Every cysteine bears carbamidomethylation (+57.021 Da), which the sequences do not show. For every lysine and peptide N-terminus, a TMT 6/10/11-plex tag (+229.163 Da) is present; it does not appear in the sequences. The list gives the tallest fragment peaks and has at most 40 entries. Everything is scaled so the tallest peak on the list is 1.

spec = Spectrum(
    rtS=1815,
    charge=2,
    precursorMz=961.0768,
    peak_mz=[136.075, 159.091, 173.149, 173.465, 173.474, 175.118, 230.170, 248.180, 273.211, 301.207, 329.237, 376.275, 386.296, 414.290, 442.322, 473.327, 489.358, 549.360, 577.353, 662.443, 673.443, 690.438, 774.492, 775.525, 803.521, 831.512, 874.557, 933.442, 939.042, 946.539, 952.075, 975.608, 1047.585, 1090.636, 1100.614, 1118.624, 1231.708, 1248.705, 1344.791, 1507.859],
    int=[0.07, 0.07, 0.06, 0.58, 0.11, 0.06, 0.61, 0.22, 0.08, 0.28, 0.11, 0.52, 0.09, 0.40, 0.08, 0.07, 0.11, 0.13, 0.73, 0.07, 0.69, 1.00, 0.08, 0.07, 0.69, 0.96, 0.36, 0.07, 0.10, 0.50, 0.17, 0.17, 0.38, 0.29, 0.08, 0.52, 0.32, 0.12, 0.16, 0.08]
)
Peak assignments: imm(Y) at 136.075 | tag ion at 230.170 | a1 at 273.211 | b1 at 301.207 | y1 at 376.275 | a2 at 386.296 | b2 at 414.290 | y2 at 489.358 | a3 at 549.360 | b3 at 577.353 | a4 at 662.443 | y4 at 673.443 | b4 at 690.438 | y5 at 774.492 | a5 at 775.525 | b5 at 803.521 | y6 at 831.512 | b6 at 874.557 | y7 at 946.539 | p-H2O++ at 952.075 | b7 at 975.608 | y8 at 1047.585 | b8 at 1090.636 | y9-H2O at 1100.614 | y9 at 1118.624 | y10 at 1231.708 | b10 at 1248.705 | y11 at 1344.791 | y12 at 1507.859
Possible sequences:
1. ALYLIATN(deam)GTPSLK - 99%
Modified residues: deamidation on N8
Formula: C83[13C]8H151N17[15N]2O25
Mass error: +2.8 ppm
Explained intensity: 86%
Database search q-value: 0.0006
Protein match: non-specific serine/threonine protein kinase (CTHT_0023350, G0S4S4)
Location: 773-786
Observed mass: 1920.139 Da
Residues whose order the peaks leave open: P11-S12

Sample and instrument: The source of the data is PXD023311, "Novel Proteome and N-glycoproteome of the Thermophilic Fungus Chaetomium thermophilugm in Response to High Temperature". Taxonomy: Thermochaetoides thermophila. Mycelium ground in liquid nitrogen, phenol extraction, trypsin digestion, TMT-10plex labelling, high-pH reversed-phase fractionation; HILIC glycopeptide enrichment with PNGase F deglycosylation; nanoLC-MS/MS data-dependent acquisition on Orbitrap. Protein digestion was performed with trypsin. Measured on Q Exactive Plus (HCD).